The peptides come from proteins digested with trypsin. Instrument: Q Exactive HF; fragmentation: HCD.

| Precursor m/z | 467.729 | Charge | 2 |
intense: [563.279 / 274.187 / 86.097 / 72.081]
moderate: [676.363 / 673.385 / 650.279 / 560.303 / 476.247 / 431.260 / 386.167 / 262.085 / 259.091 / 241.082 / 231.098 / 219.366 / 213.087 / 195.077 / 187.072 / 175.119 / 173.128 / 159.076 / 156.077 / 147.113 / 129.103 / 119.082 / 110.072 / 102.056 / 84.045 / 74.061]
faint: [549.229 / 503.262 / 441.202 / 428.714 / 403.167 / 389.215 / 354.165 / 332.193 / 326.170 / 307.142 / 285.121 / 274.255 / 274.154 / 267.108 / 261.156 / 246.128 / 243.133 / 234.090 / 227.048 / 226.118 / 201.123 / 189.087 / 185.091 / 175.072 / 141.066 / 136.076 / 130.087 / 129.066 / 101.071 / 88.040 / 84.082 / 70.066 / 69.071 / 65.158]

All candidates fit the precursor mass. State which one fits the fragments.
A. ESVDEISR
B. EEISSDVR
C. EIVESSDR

It's B: EEISSDVR. Matched b and y ions stand at 1 for A, 7 for B and 2 for C.

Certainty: 99%
Fragment ions:
mz,ion
72.081,imm. V
84.045,imm. E-H2O
86.097,imm. L/I
88.040,imm. D
102.056,a1
173.128,int IS-CO
175.072,int SS
175.119,y1
201.123,int IS
231.098,a2
241.082,b2-H2O
243.133,int EI
259.091,b2
274.187,y2
354.165,b3-H2O
389.215,y3
441.202,b4-H2O
476.247,y4
563.279,y5
676.363,y6
Likely also present: TC(cam)LEVANK, charge 2, m/z 467.74; its peaks: y1 147.113, y2 261.156, b2 262.085, y3 332.193, y4 431.260, y5 560.303, y6 673.385